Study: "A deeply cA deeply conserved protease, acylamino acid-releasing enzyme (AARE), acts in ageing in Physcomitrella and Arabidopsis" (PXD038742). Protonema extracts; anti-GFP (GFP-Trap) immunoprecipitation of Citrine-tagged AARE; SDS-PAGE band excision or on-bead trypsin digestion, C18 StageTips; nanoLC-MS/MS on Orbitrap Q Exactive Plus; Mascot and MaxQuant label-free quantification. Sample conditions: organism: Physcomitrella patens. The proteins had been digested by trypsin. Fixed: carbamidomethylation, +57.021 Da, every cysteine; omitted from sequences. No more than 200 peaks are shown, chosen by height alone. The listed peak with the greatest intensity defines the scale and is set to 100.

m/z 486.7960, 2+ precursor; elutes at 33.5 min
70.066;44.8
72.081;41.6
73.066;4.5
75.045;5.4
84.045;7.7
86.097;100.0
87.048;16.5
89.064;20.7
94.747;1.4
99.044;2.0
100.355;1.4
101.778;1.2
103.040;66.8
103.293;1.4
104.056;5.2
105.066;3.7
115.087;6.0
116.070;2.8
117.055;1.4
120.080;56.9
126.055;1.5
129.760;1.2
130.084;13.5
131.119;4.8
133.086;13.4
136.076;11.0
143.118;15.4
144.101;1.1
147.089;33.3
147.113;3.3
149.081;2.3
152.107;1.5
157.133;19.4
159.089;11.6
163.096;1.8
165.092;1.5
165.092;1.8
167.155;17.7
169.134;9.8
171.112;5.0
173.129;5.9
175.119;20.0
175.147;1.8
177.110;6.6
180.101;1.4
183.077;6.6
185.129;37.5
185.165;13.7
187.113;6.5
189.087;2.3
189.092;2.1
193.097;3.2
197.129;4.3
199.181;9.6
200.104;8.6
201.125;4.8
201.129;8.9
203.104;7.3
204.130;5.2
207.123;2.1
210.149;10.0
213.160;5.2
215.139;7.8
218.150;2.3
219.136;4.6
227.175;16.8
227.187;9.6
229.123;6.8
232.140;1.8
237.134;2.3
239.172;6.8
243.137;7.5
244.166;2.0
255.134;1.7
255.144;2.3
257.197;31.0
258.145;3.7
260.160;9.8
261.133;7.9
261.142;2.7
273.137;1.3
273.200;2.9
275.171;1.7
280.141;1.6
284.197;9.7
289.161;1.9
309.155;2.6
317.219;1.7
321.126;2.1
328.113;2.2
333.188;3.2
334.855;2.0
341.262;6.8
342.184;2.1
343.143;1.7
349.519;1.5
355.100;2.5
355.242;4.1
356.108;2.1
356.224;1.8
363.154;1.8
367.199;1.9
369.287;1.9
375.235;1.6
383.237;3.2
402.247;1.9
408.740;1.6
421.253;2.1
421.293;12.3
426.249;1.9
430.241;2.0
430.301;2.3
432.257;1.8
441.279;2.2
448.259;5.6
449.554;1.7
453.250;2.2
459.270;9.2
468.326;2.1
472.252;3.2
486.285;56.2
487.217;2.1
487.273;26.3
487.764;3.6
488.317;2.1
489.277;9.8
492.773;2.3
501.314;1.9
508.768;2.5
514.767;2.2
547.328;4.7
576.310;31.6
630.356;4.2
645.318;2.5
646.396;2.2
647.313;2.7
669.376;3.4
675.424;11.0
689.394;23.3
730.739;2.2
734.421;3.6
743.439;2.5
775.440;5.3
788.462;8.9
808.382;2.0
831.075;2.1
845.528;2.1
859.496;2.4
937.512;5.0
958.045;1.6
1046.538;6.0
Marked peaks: 175.119 is y1 +R; 333.188 is y3 +GT; 432.257 is y4 +V; 489.277 is y5 +G; 576.310 is y6 +S; 689.394 is y7 +I; 788.462 is y8 +V; 859.496 is y9 +A; 185.129 is b2 +LA; 284.197 is b3 +V; 472.252 is y5-NH3; 421.253 is y9-H2O(2+); 157.133 is a2; 258.145 is ISG internal; 72.081 is imm. V; 86.097 is imm. L/I
Peptide: LAVISGVGTR (very high)
Mods: none
Molecular formula: C42H77N13O13
Theoretical neutral mass: 971.5764 Da
Precursor error: +1.1 ppm
Matched intensity: 26%
Cleavages seen: 8 of 9
Precursor neutral mass: 971.577 Da